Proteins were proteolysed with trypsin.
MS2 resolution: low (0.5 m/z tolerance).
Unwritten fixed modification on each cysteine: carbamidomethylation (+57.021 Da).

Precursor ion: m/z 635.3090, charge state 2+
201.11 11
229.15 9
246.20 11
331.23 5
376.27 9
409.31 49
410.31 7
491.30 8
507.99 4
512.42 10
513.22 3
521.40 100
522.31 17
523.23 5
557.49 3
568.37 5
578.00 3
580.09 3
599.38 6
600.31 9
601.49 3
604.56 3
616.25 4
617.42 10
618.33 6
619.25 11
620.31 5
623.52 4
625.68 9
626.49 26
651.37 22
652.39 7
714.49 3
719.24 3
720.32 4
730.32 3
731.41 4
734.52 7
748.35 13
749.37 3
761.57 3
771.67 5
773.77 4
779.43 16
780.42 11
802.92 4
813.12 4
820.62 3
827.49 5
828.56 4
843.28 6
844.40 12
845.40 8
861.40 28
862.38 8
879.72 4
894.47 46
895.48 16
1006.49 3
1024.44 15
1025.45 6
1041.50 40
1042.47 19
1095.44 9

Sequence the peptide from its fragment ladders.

The neutral mass is 1268.603 Da for the 2+ precursor at m/z 635.3090.

y ladder, starting at 19.018 for water plus a proton, read from the C-terminus:
y2 246.20: +227.18 = tentatively A + R, or K/Q + V, or L/I + N, order unknown
y3 409.31: +163.11 = Y
y4 522.31: +113.00 = L/I
y5 651.37: +129.06 = E
y6 779.43: +128.06 = K/Q
y7 894.47: +115.04 = D
y8 1041.50: +147.03 = F
Going from the last y ion to the whole peptide (MH+): 228.11 = tentatively D + L/I, or E + V, or M + P, or N + N, order unknown

For the b series, read from the N-terminus and start from a proton (1.007):
b2 229.15: +228.14 = tentatively D + L/I, or E + V, or M + P, or N + N, order unknown
b3 376.27: +147.12 = F
b4 491.30: +115.03 = D
b5 619.25: +127.95 = K/Q
b6 748.35: +129.10 = E
b7 861.40: +113.05 = L/I
b8 1024.44: +163.04 = Y
b9 1095.44: +71.00 = A
The gap from the last b ion to the whole peptide (MH+, less water) is 156.16, which corresponds to R

Combined: <228.14>FD(K/Q)ELYAR. These steps give only the mass of each gap. L = Leu or Ile.

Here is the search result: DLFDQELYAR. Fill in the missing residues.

228.14 Da is DL, whose residues add up to 228.111.
Total: 1268.604 Da calculated, 1268.603 Da from the precursor.

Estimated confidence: 99%
Fragment annotation:
201.11 → a2
229.15 → b2
246.20 → y2
376.27 → b3
409.31 → y3
410.31 → y3 M+1
491.30 → b4
512.42 → y8-H2O^2
521.40 → y8^2
522.31 → y4
523.23 → y4 M+1
578.00 → y9^2
619.25 → b5
620.31 → b5 M+1
626.49 → precursor-H2O^2
651.37 → y5
652.39 → y5 M+1
720.32 → a6
730.32 → b6-H2O
731.41 → b6-NH3
748.35 → b6
749.37 → b6 M+1
779.43 → y6
844.40 → b7-NH3
845.40 → b7-NH3 M+1
861.40 → b7
862.38 → b7 M+1
894.47 → y7
895.48 → y7 M+1
1006.49 → b8-H2O
1024.44 → b8
1025.45 → b8 M+1
1041.50 → y8
1042.47 → y8 M+1
1095.44 → b9